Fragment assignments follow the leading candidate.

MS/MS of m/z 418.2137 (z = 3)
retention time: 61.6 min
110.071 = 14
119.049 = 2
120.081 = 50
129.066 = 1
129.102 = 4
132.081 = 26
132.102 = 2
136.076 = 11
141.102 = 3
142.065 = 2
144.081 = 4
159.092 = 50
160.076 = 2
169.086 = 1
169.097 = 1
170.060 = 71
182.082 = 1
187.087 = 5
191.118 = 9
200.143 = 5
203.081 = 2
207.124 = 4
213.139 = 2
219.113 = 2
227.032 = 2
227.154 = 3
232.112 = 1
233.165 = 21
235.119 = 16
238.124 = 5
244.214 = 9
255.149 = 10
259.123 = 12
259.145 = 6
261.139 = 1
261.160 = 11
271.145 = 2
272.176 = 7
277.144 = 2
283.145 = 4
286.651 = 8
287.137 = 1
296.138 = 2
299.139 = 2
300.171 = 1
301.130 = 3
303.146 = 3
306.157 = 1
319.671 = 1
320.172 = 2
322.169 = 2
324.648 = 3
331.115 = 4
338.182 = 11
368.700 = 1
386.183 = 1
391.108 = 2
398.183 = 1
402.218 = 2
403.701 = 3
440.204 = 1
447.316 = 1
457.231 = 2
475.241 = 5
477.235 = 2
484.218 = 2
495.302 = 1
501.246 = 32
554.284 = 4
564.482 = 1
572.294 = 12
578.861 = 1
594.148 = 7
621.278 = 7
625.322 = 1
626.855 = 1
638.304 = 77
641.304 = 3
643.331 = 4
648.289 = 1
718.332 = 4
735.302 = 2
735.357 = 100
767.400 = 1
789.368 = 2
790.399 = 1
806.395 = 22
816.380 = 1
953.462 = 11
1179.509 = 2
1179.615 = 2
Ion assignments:
| m/z | ion |
|---|---|
| 182.082 | y1 |
| 338.182 | y2 |
| 501.246 | y3 |
| 638.304 | y4 |
| 735.357 | y5 |
| 806.395 | y6 |
| 403.701 | y6²⁺ |
| 953.462 | y7 |
| 477.235 | y7²⁺ |
| 300.171 | b2 |
| 320.172 | y2-H2O |
| 484.218 | y3-NH3 |
| 621.278 | y4-NH3 |
| 718.332 | y5-NH3 |
| 789.368 | y6-NH3 |
| 272.176 | a2 |
| 141.102 | AP-CO internal |
| 169.097 | AP internal |
| 191.118 | FA-CO internal |
| 207.124 | PH-CO internal |
| 219.113 | FA internal |
| 233.165 | LF-CO internal |
| 235.119 | PH internal |
| 261.160 | LF internal |
| 301.130 | HY internal |
| 306.157 | APH internal |
| 398.183 | PHY internal |
| 457.231 | HYR internal |
| 554.284 | PHYR internal |
| 110.071 | immonium H |
| 120.081 | immonium F |
| 136.076 | immonium Y |
| 159.092 | immonium W |
Rank 1: WLFAPHYRY
ID confidence: 0.99
Not ruled out: none found
Chemical formula: C64H81N15O12
Intensity explained: 64%
Bond coverage: 7 of 8
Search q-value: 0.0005
Protein match: 26S proteasome non-ATPase regulatory subunit 6 (PSMD6, Q15008)
Protein positions: 286-294
Organism: Homo sapiens
Order not fixed by the main ion series: W1-L2

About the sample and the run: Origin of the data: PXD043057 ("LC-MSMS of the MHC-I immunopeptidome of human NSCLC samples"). In terms of species, the sample is from Homo sapiens. Recorded for this sample: material: lung tumor tissue; clinical group: non-small cell lung carcinoma; extract: MHC class I immunoprecipitation (W6/32), eluted peptides. Was there a digestion step? No, the peptides were measured without protease treatment. The instrument was orbitrap.